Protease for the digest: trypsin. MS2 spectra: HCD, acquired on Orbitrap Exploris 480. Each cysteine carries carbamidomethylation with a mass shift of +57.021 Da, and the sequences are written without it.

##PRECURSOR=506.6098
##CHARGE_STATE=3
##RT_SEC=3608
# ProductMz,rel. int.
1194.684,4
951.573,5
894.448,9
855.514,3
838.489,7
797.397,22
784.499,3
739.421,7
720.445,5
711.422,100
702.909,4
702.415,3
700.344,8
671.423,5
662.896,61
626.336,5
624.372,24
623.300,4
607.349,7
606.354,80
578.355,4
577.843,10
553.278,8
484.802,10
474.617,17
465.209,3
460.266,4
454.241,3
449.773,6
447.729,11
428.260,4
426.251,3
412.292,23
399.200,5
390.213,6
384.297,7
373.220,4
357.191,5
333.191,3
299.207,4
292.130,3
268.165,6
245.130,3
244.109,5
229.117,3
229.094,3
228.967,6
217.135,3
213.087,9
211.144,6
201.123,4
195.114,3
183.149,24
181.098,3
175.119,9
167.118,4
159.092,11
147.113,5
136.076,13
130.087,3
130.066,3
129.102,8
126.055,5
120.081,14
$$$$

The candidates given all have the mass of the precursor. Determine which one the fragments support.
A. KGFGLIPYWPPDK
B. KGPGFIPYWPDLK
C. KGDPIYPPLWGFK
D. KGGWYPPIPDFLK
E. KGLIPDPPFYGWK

Answer: E

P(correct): 99%
Assigned peaks:
* 147.113 = y1
* 333.191 = y2
* 390.213 = y3
* 553.278 = y4
* 700.344 = y5
* 797.397 = y6
* 399.200 = y6(2+)
* 894.448 = y7
* 447.729 = y7(2+)
* 299.207 = b3
* 412.292 = b4
* 624.372 = b6
* 129.102 = y1-H2O
* 130.087 = y1-NH3
* 606.354 = b6-H2O
* 607.349 = b6-NH3
* 384.297 = a4
* 120.081 = imm F
* 136.076 = imm Y
* 159.092 = imm W